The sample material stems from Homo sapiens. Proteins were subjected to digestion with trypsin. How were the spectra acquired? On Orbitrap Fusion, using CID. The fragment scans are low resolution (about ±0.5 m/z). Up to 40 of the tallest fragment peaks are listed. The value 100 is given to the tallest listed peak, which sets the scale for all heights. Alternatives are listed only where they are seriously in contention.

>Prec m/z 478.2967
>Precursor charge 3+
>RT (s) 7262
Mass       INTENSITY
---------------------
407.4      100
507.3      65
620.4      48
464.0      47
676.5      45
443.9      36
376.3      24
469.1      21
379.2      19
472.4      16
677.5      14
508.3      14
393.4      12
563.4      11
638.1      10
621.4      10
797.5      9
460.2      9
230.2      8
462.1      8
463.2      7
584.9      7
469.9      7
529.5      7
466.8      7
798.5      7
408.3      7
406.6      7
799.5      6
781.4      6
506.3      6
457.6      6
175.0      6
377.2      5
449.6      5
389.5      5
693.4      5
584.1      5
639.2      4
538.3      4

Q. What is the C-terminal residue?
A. Lysine, K.

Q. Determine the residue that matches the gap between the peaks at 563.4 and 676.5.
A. Spacing 113.1 -> leucine or isoleucine (L/I), residue mass 113.1.

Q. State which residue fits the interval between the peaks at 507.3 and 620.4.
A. Subtraction gives 113.1, which matches the residue mass of leucine or isoleucine (L/I) (113.1).

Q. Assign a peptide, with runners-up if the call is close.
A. [TMT6plex]-SVFLHLMK[TMT6plex]
Estimated confidence: 99%

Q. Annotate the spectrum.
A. [(376.3, "y1 +K[TMT6plex]"), (507.3, "y2 +M"), (620.4, "y3 +L"), (379.2, "y4 2+ +H"), (563.4, "b3 +[TMT6plex]-SVF"), (676.5, "b4 +L"), (407.4, "b5 2+ +H"), (464.0, "b6 2+ +L"), (529.5, "b7 2+ +M"), (472.4, "parent-H2O 3+"), (377.2, "y1 isotope"), (508.3, "y2 isotope"), (621.4, "y3 isotope"), (677.5, "b4 isotope")]

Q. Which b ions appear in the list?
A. b3, b4, b5, b6 and b7.